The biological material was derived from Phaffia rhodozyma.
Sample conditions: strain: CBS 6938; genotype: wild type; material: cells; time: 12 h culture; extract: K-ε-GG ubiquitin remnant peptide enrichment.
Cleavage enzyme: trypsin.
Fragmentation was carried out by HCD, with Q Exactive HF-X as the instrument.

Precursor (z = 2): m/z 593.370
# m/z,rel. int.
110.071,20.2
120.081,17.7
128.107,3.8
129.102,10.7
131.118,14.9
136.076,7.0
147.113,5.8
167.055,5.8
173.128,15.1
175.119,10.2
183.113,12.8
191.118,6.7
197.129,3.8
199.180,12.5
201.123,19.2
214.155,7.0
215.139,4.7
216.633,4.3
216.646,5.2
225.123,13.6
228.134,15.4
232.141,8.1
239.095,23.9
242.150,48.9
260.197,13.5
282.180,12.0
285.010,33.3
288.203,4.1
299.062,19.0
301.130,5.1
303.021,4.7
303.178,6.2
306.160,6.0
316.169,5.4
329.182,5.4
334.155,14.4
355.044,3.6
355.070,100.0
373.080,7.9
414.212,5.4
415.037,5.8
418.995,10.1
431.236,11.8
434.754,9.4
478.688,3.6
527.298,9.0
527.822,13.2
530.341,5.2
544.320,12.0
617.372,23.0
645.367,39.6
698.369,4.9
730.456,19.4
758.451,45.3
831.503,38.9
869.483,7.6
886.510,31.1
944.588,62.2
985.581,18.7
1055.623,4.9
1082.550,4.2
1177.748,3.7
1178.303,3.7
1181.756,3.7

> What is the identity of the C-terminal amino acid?
Arginine, R.

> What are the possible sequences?
IQLTLSK(gg)IR
Certainty: almost certain, 99%
Runners-up: nothing close

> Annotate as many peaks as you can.
  175.12 y1
  288.20 y2
  530.34 y3
  617.37 y4
  730.46 y5
  831.50 y6
  944.59 y7
  242.15 b2
  1055.62 y8-NH3
  527.82 y8-H2O 2+
  225.12 b2-NH3
  214.16 a2

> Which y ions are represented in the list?
y1, y2, y3, y4, y5, y6 and y7.

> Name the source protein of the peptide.
40s ribosomal protein s9 (A0A0F7SN08), residues 45 to 53.

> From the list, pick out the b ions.
b2.

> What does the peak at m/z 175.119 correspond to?
At m/z 175.119: y1, corresponding to the last residue (R), charge 1+.